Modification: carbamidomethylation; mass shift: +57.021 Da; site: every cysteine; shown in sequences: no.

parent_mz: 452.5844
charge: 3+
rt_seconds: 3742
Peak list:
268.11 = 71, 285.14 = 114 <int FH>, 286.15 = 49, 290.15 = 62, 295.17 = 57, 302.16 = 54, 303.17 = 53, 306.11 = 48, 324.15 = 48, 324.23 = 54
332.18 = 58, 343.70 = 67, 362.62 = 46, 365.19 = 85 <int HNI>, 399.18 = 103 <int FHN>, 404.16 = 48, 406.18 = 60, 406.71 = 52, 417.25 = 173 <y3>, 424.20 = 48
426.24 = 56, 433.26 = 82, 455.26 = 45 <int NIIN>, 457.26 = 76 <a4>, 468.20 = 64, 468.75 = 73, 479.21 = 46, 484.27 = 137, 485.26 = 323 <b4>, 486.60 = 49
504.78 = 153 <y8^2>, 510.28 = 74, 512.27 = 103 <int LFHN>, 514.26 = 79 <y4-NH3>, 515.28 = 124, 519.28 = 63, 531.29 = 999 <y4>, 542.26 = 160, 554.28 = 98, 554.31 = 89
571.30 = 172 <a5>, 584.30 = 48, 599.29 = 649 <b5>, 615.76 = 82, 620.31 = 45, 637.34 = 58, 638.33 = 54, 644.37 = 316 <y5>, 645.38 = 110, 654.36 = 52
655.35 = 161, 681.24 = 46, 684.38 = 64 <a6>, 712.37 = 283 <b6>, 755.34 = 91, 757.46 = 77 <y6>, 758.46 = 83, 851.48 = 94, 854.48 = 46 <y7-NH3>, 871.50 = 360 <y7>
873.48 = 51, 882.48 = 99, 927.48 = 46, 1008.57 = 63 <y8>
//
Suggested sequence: SLFHNIINELR - 50%; SIFHNIINELR - 50%
Leucine and isoleucine cannot be told apart here.

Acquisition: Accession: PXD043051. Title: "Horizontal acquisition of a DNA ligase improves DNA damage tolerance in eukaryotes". This one is from Adineta vaga. Recorded for this sample: material: whole animal soluble protein extract. The digestion used trypsin. Note that the instrument was timsTOF Pro.